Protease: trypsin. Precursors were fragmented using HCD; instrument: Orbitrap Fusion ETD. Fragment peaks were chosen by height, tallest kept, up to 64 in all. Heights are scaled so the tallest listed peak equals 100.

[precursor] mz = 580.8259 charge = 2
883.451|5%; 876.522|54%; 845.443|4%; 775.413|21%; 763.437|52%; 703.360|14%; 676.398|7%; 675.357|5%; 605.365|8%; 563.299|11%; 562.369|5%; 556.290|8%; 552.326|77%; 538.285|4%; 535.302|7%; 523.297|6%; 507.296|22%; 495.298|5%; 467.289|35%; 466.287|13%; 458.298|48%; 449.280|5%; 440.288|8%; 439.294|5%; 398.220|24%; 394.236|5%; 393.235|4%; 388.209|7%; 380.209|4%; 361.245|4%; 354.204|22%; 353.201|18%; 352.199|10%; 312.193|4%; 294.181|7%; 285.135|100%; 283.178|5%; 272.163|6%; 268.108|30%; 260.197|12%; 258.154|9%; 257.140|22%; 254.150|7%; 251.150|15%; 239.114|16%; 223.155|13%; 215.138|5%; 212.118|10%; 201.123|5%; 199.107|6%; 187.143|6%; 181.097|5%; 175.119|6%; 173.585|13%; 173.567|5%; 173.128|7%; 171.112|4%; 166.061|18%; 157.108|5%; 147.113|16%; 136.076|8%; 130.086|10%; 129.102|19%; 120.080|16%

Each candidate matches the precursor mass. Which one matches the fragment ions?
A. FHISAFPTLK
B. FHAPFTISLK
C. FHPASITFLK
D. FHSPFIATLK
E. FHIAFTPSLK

A. For the b and y ions, the match counts are 13 for A, 5 for B, 5 for C, 6 for D and 7 for E.

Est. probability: 99%
Annotated peaks:
285.14 → b2
876.52 → y8
763.44 → y7
458.30 → y4
398.22 → b3
257.14 → a2
507.30 → y9^2+
129.10 → y1-H2O
120.08 → F immonium
147.11 → y1
251.15 → int(HI)
703.36 → b6
223.16 → int(HI-CO)
260.20 → y2
130.09 → y1-NH3
556.29 → b5
605.37 → y5
440.29 → y4-H2O
676.40 → y6
173.13 → int(IS-CO)
254.15 → int(ISA-H2O)
294.18 → y5-H2O^2+
272.16 → int(ISA)
199.11 → int(PT)
187.14 → int(TL-CO)
181.10 → int(PT-H2O)
201.12 → int(IS)
215.14 → int(TL)
883.45 → b8-H2O
361.25 → y3
312.19 → int(PTL)
171.11 → int(PT-CO)
380.21 → b3-H2O
538.29 → b5-H2O